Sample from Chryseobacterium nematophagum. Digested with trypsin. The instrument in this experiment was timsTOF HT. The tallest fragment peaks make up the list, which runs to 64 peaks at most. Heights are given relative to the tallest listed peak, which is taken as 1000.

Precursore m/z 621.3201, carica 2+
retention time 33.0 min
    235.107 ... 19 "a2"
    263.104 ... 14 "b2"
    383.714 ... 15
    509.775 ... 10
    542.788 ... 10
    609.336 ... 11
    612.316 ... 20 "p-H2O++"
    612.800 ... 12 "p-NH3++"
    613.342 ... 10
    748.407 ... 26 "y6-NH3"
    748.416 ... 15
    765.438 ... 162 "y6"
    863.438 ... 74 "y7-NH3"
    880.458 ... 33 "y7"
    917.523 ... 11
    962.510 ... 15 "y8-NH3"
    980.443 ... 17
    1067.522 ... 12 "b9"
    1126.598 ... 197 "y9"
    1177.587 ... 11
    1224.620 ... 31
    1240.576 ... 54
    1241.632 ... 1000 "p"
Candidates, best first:
#1 DFVDGTLYRR [confident, 99%]
Elemental formula: C55H84N16O17; Bond coverage: 5 of 9; Protein: Uncharacterized protein (D1632_14965, A0A3M7LBG2); Species: Chryseobacterium nematophagum; Measured neutral mass: 1240.626 Da